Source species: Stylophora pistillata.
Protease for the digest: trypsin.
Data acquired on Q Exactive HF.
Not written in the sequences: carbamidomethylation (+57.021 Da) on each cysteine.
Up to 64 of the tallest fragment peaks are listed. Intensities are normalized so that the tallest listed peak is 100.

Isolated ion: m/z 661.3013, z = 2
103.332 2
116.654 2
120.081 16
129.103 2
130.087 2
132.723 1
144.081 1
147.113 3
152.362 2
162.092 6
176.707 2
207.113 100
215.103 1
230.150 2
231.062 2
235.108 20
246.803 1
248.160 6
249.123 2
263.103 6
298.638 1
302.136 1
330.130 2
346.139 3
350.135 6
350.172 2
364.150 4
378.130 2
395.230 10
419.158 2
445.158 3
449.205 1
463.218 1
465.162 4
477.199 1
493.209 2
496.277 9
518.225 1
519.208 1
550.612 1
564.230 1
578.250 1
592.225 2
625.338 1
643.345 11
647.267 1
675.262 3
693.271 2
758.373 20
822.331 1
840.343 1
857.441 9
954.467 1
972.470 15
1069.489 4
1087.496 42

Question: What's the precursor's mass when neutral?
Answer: A neutral mass of 1320.588 Da follows from (m/z − 1.00728) × 2.

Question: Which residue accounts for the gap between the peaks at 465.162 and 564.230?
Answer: A difference of 99.068 is observed; it matches valine (V), residue mass 99.068.

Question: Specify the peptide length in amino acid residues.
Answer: 11 residues long.

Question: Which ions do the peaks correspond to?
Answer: 147.11: y1 +K | 248.16: y2 +T | 395.23: y3 +F | 496.28: y4 +T | 643.35: y5 +F | 758.37: y6 +D | 857.44: y7 +V | 972.47: y8 +D | 1087.50: y9 +D | 235.11: b2 +SF | 350.14: b3 +D | 465.16: b4 +D | 564.23: b5 +V | 129.10: y1-H2O | 130.09: y1-NH3 | 230.15: y2-H2O | 625.34: y5-H2O | 1069.49: y9-H2O | 207.11: a2 | 215.10: int. DV | 231.06: int. DD | 249.12: int. FT | 263.10: int. FD | 330.13: int. DDV | 346.14: int. DFT-H2O | 350.17: int. TFT | 364.15: int. DFT | 378.13: int. FDD | 445.16: int. DDVD | 463.22: int. VDFT | 477.20: int. FDDV | 120.08: imm. F

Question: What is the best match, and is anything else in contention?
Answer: SFDDVDFTFTK, probability 99%

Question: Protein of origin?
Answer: Uncharacterized protein (AWC38_SpisGene4534, A0A2B4SQ90), residues 126 to 136 (not unique: other genes encoding it, 2).

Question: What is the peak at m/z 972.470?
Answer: m/z 972.470 corresponds to y8, i.e. the last 8 residues (DVDFTFTK), charge 1+.

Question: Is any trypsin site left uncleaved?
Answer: No.

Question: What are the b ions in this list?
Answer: b2, b3, b4 and b5.